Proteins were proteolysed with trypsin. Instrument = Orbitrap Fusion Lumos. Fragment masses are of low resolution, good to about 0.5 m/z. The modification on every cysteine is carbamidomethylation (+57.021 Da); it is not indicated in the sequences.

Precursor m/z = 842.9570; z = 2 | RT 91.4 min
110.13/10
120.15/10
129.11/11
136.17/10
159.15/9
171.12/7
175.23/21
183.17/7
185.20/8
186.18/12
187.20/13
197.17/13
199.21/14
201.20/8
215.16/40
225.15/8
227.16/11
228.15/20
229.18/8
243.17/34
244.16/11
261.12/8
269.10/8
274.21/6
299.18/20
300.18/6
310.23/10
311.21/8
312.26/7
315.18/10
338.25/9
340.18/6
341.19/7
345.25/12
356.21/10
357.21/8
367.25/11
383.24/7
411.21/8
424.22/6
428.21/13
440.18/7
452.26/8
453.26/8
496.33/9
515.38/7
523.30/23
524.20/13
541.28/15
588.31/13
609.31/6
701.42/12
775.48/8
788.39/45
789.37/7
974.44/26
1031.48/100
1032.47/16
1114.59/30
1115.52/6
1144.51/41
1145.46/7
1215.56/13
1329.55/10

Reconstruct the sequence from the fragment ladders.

A precursor at m/z 842.9570 with charge 2+ means a neutral mass of 1683.899 Da.

y ladder, read from the C-terminal end, beginning with water plus a proton (19.018):
y1 175.23: +156.21 = R
y2 274.21: +98.98 = V
y3 345.25: +71.04 = A
y5 588.31: +243.06 = a gap that fits D + K/Q, or E + N, or G + W, or R + S (order open)
y6 701.42: +113.11 = L/I
y7 788.39: +86.97 = S
y8 974.44: +186.05 = W
y9 1031.48: +57.04 = G
y10 1144.51: +113.03 = L/I
y11 1215.56: +71.05 = A
y12 1329.55: +113.99 = N
The whole peptide (MH+) lies 355.36 above the last y ion, matching unidentified residues

b series, N-terminal residue first, counted from a proton (1.007):
b2 243.17: +242.16 = a gap that fits E + L/I, or K/Q + N (order open)
b3 356.21: +113.04 = L/I
b5 541.28: +185.07 = a gap that fits A + N, or G + K/Q (order open)

So far the sequence reads [gap 242.16]LNALGWSL[gap 243.06]AVR, with masses in place of the unread parts. Leu and Ile weigh the same, so both are written L.

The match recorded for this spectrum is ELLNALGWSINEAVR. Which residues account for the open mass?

EL accounts for the 242.16 gap (calc. 242.127).
NE accounts for the 243.06 gap (calc. 243.086).
Whole peptide: calculated 1683.894 Da, measured 1683.899.

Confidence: confident
Explained peaks: 159.15 Imm-W, 175.23 y1, 215.16 a2, 225.15 b2-H2O, 243.17 b2, 274.21 y2, 338.25 b3-H2O, 345.25 y3, 356.21 b3, 452.26 b4-H2O, 523.30 b5-H2O, 541.28 b5, 588.31 y5, 701.42 y6, 788.39 y7, 789.37 y7 isotope, 974.44 y8, 1031.48 y9, 1032.47 y9 isotope, 1144.51 y10, 1145.46 y10 isotope, 1215.56 y11, 1329.55 y12